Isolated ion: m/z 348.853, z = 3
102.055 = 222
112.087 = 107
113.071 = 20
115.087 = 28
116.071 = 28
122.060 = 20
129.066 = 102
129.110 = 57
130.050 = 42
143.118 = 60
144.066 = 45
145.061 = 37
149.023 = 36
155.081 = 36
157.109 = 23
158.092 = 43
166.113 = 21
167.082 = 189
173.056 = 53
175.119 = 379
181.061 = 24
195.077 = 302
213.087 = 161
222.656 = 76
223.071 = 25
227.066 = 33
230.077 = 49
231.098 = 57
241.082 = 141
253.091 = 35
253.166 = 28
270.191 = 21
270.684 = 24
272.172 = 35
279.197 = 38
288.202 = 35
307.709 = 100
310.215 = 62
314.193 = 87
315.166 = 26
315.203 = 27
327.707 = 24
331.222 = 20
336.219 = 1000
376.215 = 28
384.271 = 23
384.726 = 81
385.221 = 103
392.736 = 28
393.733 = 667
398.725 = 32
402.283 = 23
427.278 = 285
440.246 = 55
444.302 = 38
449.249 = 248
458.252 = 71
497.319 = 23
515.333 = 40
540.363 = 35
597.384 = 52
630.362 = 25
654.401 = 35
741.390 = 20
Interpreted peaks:
175.119 y1
331.222 y2
166.113 y2 2+
444.302 y3
222.656 y3 2+
279.197 y4 2+
307.709 y5 2+
336.219 y6 2+
393.733 y7 2+
458.252 y8 2+
157.109 y1-H2O
158.092 y1-NH3
314.193 y2-NH3
427.278 y3-NH3
540.363 y4-NH3
270.684 y4-NH3 2+
597.384 y5-NH3
654.401 y6-NH3
327.707 y6-NH3 2+
384.726 y7-H2O 2+
385.221 y7-NH3 2+
449.249 y8-H2O 2+
241.082 b2-H2O
102.055 a1
231.098 a2
145.061 DG-CO internal
173.056 DG internal
230.077 DGG internal
270.191 IR internal
112.087 imm(R-NH3)
Peptide call: EEDGGIIRR, 99%
Mods: none | Theoretical neutral mass: 1043.5360 Da | Matched intensity: 70% | From protein: Peptidyl-prolyl cis-trans isomerase FKBP4 (FKBP4, Q02790) | Location: 145-153 | Protein's organism: Homo sapiens | Termini: one end was not made by the enzyme | Order not fixed by the main ion series: none

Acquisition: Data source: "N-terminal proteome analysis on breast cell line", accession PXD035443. Species of origin: Homo sapiens. Proteins were proteolysed with trypsin. Acquired on Q Exactive with HCD.